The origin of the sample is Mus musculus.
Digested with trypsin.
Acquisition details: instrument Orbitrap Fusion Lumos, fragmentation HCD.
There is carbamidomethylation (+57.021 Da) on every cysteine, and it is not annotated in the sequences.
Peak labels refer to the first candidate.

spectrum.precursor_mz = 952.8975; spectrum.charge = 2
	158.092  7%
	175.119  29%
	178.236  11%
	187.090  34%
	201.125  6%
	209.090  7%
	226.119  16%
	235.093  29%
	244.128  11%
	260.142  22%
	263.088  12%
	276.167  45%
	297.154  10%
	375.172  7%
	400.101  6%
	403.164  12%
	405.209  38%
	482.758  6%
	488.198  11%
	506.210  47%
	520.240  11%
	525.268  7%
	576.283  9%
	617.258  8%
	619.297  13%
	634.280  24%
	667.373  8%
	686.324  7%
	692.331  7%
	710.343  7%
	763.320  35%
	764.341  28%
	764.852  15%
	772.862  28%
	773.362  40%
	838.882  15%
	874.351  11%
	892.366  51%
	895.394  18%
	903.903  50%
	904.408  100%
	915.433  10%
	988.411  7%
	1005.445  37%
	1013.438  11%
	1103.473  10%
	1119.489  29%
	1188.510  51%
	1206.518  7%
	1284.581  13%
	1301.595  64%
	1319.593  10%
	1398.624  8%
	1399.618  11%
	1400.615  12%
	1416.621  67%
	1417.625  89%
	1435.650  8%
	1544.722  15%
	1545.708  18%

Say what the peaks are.
158.092 y1-NH3, 175.119 y1, 235.093 a2, 244.128 int(KD), 260.142 int(MK), 263.088 b2, 276.167 y2, 375.172 int(MKD), 405.209 y3, 488.198 b4-H2O, 506.210 b4, 520.240 y4, 617.258 y5-NH3, 619.297 b5, 634.280 y5, 763.320 y6, 772.862 y13-H3PO4++, 773.362 y13-H3PO4++ isotope, 874.351 y7-H2O, 892.366 y7, 903.903 precursor-H3PO4++, 904.408 precursor-H3PO4++ isotope, 915.433 b8-H3PO4, 988.411 y8-NH3, 1005.445 y8, 1119.489 y9, 1188.510 y10-H3PO4, 1301.595 y11-H3PO4, 1416.621 y12-H3PO4, 1417.625 y12-H3PO4 isotope, 1544.722 y13-H3PO4

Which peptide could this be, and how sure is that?
MMKDIS[+79.9663]NLEENDETR - 99%

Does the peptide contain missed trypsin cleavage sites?
missed=1; after K3.

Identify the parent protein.
Sodium-dependent neutral amino acid transporter SLC6A17 (Slc6a17, Q8BJI1), residues 660 to 674.